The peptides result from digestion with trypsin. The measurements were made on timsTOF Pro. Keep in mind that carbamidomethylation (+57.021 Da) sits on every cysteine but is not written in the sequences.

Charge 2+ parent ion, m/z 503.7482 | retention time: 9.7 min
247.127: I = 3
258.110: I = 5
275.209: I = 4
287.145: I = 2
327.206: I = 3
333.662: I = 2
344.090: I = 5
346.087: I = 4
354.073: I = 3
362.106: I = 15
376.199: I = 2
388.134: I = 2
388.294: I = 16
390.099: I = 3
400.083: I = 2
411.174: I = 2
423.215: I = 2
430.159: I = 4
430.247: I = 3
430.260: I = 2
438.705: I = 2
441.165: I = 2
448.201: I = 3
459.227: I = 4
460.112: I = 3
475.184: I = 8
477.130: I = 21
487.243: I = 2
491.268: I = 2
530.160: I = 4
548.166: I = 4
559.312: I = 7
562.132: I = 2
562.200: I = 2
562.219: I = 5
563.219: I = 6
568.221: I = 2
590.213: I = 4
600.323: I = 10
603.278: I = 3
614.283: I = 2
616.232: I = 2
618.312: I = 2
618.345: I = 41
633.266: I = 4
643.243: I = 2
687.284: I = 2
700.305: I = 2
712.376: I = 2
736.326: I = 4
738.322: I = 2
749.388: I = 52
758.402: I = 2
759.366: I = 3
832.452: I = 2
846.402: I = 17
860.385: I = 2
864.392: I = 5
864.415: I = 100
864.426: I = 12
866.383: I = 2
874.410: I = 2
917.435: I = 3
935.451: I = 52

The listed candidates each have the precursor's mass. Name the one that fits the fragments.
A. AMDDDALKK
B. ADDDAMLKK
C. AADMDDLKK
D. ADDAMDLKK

Option C.

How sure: 0.99
Peak labels: {"y7": 864.415, "y8": 935.451, "y6": 749.388, "y5": 618.345, "int DMDD": 477.130, "y7-H2O": 846.402, "y3": 388.294, "int DMD": 362.106, "int MDDL": 475.184, "b3": 258.110, "y8-H2O++": 459.227, "y2": 275.209, "y8-H2O": 917.435, "b8": 860.385}